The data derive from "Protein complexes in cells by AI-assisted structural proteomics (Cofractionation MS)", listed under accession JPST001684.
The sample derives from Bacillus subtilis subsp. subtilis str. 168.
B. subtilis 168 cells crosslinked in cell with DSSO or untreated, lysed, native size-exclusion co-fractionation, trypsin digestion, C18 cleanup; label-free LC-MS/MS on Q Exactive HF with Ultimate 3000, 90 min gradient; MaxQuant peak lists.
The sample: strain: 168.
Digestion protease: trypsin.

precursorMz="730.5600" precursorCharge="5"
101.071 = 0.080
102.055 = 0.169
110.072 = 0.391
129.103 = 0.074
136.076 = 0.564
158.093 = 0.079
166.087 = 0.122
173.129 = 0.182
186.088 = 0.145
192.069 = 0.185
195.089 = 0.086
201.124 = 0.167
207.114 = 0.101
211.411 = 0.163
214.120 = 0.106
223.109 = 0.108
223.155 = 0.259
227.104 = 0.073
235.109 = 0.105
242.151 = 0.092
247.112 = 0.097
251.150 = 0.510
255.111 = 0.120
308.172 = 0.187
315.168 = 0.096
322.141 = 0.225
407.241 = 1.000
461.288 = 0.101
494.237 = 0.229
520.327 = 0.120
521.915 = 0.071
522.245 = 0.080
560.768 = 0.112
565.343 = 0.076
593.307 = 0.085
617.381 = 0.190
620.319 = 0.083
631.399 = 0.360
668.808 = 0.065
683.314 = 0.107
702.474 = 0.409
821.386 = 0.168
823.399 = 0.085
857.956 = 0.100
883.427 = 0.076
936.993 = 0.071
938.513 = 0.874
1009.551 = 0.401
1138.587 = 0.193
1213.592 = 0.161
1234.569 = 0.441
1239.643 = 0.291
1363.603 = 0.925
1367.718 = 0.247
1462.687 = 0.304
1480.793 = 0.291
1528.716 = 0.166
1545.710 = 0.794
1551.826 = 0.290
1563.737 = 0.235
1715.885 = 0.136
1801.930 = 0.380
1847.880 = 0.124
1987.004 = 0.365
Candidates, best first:
1) HLGADVHFENNEVTVNASYALQTEAPFEYVRK [0.99]
PTMs: none
Molecular formula: C163H242N44O52
Mass error: -0.2 ppm
Explained intensity: 74%
Backbone bonds with an ion: 21 of 31
Source protein: UDP-N-acetylglucosamine 1-carboxyvinyltransferase 1 (murAA, P70965)
Location: 60-91
Measured neutral mass: 3647.764 Da
Order not fixed by the main ion series: H1-L2, A4-D5, H7-N10, P26-E28, Y29-K32
Peaks accounted for: 101.071 immonium Q, 102.055 immonium E, 110.072 immonium H, 129.103 y1-H2O, 136.076 immonium Y, 158.093 int NA-CO, 173.129 int VT-CO, 186.088 int NA, 201.124 int VT, 207.114 int YA-CO, 214.120 int VN, 223.155 a2, 235.109 int YA, 242.151 int LQ, 251.150 b2, 308.172 b3, 315.168 int TVN, 322.141 int ASY, 494.237 b5, 521.915 b14³⁺, 522.245 b14³⁺ isotope, 560.768 b10²⁺, 565.343 y4, 593.307 b6, 620.319 y10²⁺, 823.399 b15-NH3²⁺, 857.956 y14²⁺, 936.993 y16²⁺, 938.513 y7, 1009.551 y8, 1138.587 y9, 1234.569 b11, 1239.643 y10, 1363.603 b12, 1367.718 y11, 1462.687 b13, 1480.793 y12, 1528.716 y26²⁺, 1545.710 b14-H2O, 1551.826 y13, 1563.737 b14, 1801.930 y15, 1847.880 b17, 1987.004 y17